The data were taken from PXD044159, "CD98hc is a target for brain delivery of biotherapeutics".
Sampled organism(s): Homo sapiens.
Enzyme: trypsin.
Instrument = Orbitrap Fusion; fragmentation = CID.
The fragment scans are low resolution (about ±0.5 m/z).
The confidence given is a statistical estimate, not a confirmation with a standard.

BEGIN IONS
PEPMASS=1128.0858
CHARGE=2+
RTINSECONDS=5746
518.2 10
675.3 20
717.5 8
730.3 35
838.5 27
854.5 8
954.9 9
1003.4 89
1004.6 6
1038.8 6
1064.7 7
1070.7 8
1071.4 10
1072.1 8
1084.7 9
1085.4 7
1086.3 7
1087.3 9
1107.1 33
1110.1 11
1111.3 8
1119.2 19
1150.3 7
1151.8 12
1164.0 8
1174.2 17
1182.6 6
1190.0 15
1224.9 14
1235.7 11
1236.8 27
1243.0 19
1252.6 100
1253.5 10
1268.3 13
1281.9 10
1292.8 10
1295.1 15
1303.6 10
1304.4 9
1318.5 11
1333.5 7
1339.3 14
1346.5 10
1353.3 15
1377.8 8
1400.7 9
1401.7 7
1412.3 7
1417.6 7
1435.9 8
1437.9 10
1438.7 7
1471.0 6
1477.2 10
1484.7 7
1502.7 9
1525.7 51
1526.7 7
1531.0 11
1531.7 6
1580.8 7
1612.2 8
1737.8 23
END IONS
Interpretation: ITFRPDSADGMLLYNGQK[TMT6plex]
Conf.: near certain
Chemical formula: C97[13C]4H160N25[15N]O30S
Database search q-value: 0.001
From protein: Basement membrane-specific heparan sulfate proteoglycan core protein (HSPG2, P98160)
Position in protein: 3690-3707
Measured neutral mass: 2254.157 Da
Order not shown by the fragments: I1-R4, P5-D6, S7-D9, G10-M11, N15-K18
Matched peaks: 518.2 b4+, 675.3 y4+, 730.3 b6+, 838.5 y5+, 1003.4 b9+, 1004.6 b9+ isotope, 1064.7 y7+, 1119.2 precursor-H2O++, 1235.7 y9-NH3+, 1252.6 y9+, 1253.5 y9+ isotope, 1400.7 b13-NH3+, 1401.7 b13-NH3+ isotope, 1417.6 b13+, 1525.7 y12+, 1526.7 y12+ isotope, 1580.8 b14+, 1737.8 y14+